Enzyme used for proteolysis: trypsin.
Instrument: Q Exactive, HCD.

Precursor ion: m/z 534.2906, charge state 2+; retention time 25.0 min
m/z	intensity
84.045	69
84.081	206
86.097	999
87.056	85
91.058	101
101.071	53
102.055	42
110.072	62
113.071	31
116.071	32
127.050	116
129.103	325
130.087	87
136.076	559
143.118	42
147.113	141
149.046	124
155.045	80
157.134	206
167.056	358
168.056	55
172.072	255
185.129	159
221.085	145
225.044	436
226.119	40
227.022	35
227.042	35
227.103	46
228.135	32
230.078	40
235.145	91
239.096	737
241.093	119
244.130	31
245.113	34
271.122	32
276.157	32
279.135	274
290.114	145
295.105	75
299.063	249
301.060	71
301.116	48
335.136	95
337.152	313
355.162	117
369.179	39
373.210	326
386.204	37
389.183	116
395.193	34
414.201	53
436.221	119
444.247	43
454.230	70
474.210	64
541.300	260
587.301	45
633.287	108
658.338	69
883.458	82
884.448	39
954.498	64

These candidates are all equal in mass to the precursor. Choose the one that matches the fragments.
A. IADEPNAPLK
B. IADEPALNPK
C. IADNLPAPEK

Answer: C
Matched b and y ions by option: 4 for A, 4 for B and 9 for C.

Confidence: 0.99
Explained peaks:
84.045  imm(E-H2O)
84.081  imm(K-NH3)
86.097  imm(L/I)
87.056  imm(N)
102.055  imm(E)
129.103  y1-H2O
130.087  y1-NH3
147.113  y1
157.134  a2
185.129  b2
276.157  y2
301.116  ADN internal
373.210  y3
386.204  a4
395.193  PAPE internal
414.201  b4
444.247  y4
541.300  y5
883.458  y8
954.498  y9